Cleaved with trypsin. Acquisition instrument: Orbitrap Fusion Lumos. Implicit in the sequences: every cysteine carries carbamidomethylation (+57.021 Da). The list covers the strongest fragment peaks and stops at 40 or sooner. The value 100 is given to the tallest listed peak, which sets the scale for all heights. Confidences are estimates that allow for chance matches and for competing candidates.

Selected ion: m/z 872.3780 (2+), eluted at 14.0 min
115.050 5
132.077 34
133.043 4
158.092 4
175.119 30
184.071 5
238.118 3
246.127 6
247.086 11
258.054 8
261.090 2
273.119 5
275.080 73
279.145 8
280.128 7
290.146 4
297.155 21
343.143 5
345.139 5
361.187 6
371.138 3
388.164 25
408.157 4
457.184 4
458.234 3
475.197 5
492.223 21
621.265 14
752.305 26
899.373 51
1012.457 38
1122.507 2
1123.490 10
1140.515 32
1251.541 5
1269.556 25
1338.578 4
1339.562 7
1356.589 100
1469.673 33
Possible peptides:
1) NCISEQLFMEMADR, 99%
Formula: C71H114N20O25S3
Explained intensity: 85%
Backbone bonds with an ion: 12 of 13
Annotated peaks:
mz,ion
175.119,y1
290.146,y2
361.187,y3
492.223,y4
621.265,y5
752.305,y6
899.373,y7
1012.457,y8
1140.515,y9
1269.556,y10
1356.589,y11
1469.673,y12
275.080,b2
388.164,b3
475.197,b4
1123.490,b9
158.092,y1-17
273.119,y2-17
1122.507,y9-18
1251.541,y10-18
1338.578,y11-18
1339.562,y11-17
258.054,b2-17
371.138,b3-17
457.184,b4-18
247.086,a2
261.090,ME internal
345.139,SEQ internal
408.157,FME internal
133.043,imm. C(cam)